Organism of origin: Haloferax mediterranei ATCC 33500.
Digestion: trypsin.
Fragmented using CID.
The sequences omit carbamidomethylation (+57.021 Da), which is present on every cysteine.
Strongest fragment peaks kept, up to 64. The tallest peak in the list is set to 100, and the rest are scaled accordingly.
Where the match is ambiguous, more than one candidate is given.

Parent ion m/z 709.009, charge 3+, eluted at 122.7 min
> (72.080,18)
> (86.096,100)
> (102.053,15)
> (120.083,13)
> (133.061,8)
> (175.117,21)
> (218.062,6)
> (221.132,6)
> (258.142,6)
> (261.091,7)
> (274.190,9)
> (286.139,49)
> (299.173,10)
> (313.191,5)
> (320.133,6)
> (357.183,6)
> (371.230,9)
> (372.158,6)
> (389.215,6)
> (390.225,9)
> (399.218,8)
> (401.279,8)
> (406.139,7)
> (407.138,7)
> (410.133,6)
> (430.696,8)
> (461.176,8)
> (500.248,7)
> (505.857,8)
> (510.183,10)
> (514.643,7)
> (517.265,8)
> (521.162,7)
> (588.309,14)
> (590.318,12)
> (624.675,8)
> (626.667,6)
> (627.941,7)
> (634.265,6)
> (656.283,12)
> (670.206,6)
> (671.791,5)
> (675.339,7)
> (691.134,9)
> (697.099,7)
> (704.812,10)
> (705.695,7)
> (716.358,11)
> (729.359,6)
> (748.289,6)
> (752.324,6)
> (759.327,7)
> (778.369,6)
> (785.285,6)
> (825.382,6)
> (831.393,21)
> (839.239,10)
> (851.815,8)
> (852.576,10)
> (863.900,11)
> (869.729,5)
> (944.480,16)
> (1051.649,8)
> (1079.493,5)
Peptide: DGLIMEFM[Oxidation]DILDQAQDVR (weak, 55%); DGLIM[Oxidation]EFMDILDQAQDVR (weak, 45%)
The doubt is over which residue is modified.
Organism: Haloferax mediterranei
Neutral mass: 2124.005 Da
Marked peaks, assuming the first:
| m/z | ion |
|---|---|
| 72.080 | imm(V) |
| 86.096 | imm(L/I) |
| 102.053 | imm(E) |
| 120.083 | imm(F) |
| 175.117 | y1 |
| 258.142 | a3 |
| 261.091 | int ME |
| 274.190 | y2 |
| 286.139 | b3 |
| 371.230 | a4 |
| 389.215 | y3 |
| 399.218 | b4 |
| 500.248 | y4-NH3 |
| 517.265 | y4 |
| 588.309 | y5 |
| 716.358 | y6 |
| 831.393 | y7 |
| 863.900 | y14^2 |
| 944.480 | y8 |